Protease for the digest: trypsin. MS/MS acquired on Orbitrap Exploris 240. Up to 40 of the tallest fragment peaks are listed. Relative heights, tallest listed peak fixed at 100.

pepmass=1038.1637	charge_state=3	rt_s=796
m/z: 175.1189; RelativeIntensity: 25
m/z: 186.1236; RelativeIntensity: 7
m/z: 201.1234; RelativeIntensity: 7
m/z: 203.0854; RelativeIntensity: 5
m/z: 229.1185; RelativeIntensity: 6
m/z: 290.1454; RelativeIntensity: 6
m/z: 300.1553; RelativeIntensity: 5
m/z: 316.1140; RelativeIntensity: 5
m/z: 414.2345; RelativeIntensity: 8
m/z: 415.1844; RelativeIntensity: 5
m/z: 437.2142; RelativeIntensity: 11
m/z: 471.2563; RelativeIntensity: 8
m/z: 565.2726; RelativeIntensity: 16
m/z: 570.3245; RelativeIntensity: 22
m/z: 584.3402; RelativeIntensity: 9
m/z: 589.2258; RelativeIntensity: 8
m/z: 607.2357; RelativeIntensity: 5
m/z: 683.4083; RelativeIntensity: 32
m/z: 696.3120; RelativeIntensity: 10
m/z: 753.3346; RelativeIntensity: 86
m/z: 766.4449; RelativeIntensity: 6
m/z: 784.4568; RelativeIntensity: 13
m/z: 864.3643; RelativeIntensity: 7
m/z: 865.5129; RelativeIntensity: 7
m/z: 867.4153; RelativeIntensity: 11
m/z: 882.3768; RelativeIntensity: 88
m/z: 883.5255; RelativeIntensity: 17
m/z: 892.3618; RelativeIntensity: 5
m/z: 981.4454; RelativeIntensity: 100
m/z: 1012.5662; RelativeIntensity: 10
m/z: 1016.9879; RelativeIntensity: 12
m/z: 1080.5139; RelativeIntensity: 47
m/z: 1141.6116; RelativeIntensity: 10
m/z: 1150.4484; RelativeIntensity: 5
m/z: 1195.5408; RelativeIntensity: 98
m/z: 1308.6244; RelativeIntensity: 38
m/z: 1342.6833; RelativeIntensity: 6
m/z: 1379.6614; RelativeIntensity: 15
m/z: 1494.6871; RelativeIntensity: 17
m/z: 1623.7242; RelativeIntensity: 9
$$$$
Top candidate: VGKEGVITVEEGSGFEDALDVVEGMQFDR
Estimated confidence: firm, 99%
Competing matches: none
Mods: none | Elemental formula: C134H210N34O49S | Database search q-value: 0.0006 | Precursor neutral mass: 3111.469 Da | Order taken from the database: V1-E4, G12-G14
Matched peaks:
ion	m/z
y1	175.1189
int GK	186.1236
int TV	201.1234
int VE	229.1185
y2	290.1454
int DAL	300.1553
int EEG	316.1140
b4	414.2345
int VEEG	415.1844
y3	437.2142
b5	471.2563
y4	565.2726
b6	570.3245
b7	683.4083
y5	696.3120
y6	753.3346
b8-H2O	766.4449
b8	784.4568
y7-H2O	864.3643
b9-H2O	865.5129
b17++	867.4153
y7	882.3768
b9	883.5255
y8	981.4454
b10	1012.5662
b20++	1016.9879
y9	1080.5139
b11	1141.6116
y10	1195.5408
y11	1308.6244
b14	1342.6833
y12	1379.6614
y13	1494.6871
y14	1623.7242